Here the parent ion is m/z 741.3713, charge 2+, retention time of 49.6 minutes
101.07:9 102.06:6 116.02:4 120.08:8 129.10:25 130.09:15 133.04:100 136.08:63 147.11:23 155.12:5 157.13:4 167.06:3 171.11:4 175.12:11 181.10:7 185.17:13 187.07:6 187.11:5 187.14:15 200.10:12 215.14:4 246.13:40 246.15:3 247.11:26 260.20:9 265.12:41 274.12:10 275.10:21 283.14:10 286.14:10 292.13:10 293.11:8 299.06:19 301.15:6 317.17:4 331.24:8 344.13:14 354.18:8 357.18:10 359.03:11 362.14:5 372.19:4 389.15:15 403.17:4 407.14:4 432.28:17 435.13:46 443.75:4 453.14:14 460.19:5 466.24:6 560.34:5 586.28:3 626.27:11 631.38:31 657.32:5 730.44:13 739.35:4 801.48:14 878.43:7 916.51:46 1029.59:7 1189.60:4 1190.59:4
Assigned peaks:
imm. Q	101.07
a1	102.06
y1-H2O	129.10
y1-NH3	130.09
imm. C(cam)	133.04
imm. Y	136.08
y1	147.11
internal-AV	171.11
internal-DA	187.07
internal-AQ	200.10
internal-C[+57.0215]I-CO	246.13
y2	260.20
a2	265.12
internal-C[+57.0215]I	274.12
b2-H2O	275.10
internal-AQT-H2O	283.14
internal-DAV	286.14
b2	293.11
internal-AQT	301.15
y3	331.24
internal-DAVA	357.18
internal-AQTA	372.19
internal-C[+57.0215]ID	389.15
y4	432.28
b3-H2O	435.13
b3	453.14
internal-C[+57.0215]IDA	460.19
y5	560.34
y6	631.38
y7	730.44
y8	801.48
y9	916.51
y10	1029.59
Suggested sequence: EYC[+57.0215]IDAVAQTAIK, probability 99%
Modified residues: carbamidomethylation on C3; Formula: C64H104N16O22S; Precursor mass error: +3.3 ppm; Share of listed intensity explained: 74%; Bond coverage: 11 of 12; Protein: D-isomer specific 2-hydroxyacid dehydrogenase NAD-binding domain-containing protein (HMPREF9195_01354, A0AA87NUD9); Observed mass: 1480.728 Da

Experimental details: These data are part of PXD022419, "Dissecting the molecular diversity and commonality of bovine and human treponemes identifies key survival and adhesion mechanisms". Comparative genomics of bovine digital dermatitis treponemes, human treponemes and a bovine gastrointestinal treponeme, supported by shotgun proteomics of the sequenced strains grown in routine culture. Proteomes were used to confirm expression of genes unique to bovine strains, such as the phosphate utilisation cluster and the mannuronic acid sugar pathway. Recorded for this sample: material: cell pellet. For digestion, trypsin was used. The instrument used was Q Exactive.